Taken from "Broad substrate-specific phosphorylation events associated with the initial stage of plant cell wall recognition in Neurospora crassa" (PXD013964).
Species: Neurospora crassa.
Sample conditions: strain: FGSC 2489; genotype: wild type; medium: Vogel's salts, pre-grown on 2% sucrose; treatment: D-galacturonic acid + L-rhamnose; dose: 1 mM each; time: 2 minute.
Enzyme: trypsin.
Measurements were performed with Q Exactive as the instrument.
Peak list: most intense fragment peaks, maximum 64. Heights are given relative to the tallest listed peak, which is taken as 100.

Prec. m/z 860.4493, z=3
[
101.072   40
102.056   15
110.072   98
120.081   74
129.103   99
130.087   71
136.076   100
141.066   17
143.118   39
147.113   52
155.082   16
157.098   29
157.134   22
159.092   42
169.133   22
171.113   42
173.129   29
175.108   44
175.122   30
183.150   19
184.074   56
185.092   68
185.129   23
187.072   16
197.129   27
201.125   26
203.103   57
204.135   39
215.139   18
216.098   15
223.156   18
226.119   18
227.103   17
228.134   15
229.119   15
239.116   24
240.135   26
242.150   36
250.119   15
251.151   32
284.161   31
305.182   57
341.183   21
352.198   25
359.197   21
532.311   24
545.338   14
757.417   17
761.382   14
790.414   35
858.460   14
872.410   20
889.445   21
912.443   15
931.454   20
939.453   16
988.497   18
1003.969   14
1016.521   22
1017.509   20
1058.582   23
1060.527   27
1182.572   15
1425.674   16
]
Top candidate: TTVGLALTHLFGWGHVQNDNITGK (prob. 0.90)
Formula: C116H179N33O34 | Calculated monoisotopic mass: 2578.3292 Da | Explained intensity: 66% | Bonds covered: 11 of 23 | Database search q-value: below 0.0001 | Protein match: tRNA ligase (NCU04410, Q7RZ64) | Residues whose order the peaks leave open: V3-G4, L5-F11, G12-W13, G14-H15, N18-D19, N20-I21
Peak labels:
[
101.072   40 imm(Q)
102.056   15 unassigned
110.072   98 imm(H)
120.081   74 imm(F)
129.103   99 y1-H2O+
130.087   71 y1-NH3+
136.076   100 unassigned
141.066   17 unassigned
143.118   39 int. GL-CO
147.113   52 y1+
155.082   16 unassigned
157.098   29 int. VG
157.134   22 int. LA-CO
159.092   42 imm(W)
169.133   22 unassigned
171.113   42 int. GL
173.129   29 unassigned
175.108   44 a2+
175.122   30 unassigned
183.150   19 unassigned
184.074   56 unassigned
185.092   68 b2-H2O+
185.129   23 int. LA
187.072   16 unassigned
197.129   27 int. LT-H2O
201.125   26 y4-NH3++
203.103   57 b2+
204.135   39 y2+
215.139   18 int. LT
216.098   15 unassigned
223.156   18 int. HL-CO
226.119   18 unassigned
227.103   17 unassigned
228.134   15 int. VQ
229.119   15 unassigned
239.116   24 int. TH
240.135   26 unassigned
242.150   36 int. GLA
250.119   15 unassigned
251.151   32 int. HL
284.161   31 b3-H2O+
305.182   57 y3+
341.183   21 b4-H2O+
352.198   25 int. LTH
359.197   21 b4+
532.311   24 y5+
545.338   14 unassigned
757.417   17 unassigned
761.382   14 y7+
790.414   35 unassigned
858.460   14 unassigned
872.410   20 y8-NH3+
889.445   21 y8+
912.443   15 unassigned
931.454   20 unassigned
939.453   16 unassigned
988.497   18 y9+
1003.969   14 unassigned
1016.521   22 unassigned
1017.509   20 unassigned
1058.582   23 unassigned
1060.527   27 unassigned
1182.572   15 y11+
1425.674   16 y13+
]